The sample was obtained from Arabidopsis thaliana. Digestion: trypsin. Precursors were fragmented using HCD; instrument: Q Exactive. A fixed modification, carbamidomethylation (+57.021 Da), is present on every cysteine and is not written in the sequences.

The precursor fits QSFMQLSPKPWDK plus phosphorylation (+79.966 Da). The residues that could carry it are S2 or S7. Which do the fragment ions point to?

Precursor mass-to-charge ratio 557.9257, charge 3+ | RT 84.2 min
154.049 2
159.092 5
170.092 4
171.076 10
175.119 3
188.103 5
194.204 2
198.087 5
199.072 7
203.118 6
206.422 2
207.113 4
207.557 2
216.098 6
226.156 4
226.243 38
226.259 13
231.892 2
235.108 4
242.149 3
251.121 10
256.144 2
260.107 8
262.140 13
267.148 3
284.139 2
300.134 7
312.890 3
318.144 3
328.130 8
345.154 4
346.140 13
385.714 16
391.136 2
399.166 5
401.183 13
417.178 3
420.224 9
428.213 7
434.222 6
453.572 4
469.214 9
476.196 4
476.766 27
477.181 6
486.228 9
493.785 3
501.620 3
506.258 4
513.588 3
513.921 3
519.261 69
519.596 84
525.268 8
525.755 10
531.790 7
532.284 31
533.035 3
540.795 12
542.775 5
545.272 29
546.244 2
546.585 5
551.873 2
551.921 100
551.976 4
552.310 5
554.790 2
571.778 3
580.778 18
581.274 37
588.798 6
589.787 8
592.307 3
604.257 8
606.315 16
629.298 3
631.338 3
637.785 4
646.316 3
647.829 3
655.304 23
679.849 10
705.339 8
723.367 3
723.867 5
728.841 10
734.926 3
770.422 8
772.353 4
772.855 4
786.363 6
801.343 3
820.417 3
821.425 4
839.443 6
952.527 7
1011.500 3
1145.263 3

The site is S7, that is, QSFMQLS(ph)PKPWDK. Ion(s) y8(2+) at 525.755, y10(2+) at 655.304 and y11(2+) at 728.841: match for S7, no match for S2.

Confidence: high, 99%
Peaks accounted for: y2 (262.140), y4 (545.272), y6 (770.422), y6(2+) (385.714), y7(2+) (469.214), y8(2+) (525.755), y9(2+) (589.787), y10(2+) (655.304), y11(2+) (728.841), y11(3+) (486.228), y12(2+) (772.353), b2 (216.098), y7-H3PO4 (839.443), y7-H3PO4(2+) (420.224), y8-H3PO4 (952.527), y8-H3PO4(2+) (476.766), y9-H3PO4(2+) (540.795), y9-H2O(2+) (580.778), y9-NH3(2+) (581.274), y10-H3PO4(2+) (606.315), y11-H3PO4(2+) (679.849), y12-H3PO4(2+) (723.367), b2-H2O (198.087), b2-NH3 (199.072), b3-H2O (345.154), b3-NH3 (346.140), b4-H2O (476.196), b4-NH3 (477.181), b5-H2O (604.257), a2 (188.103), precursor-H3PO4(3+) (525.268), precursor-H2O(3+) (551.921), int SF-CO (207.113), int PK (226.156), int SF (235.108), int QL (242.149), int PW-CO (256.144), int MQ (260.107), int PW (284.139), int PWD (399.166), imm. W (159.092), y12-H3PO4(2+) 13C (723.867), y12(2+) 13C (772.855)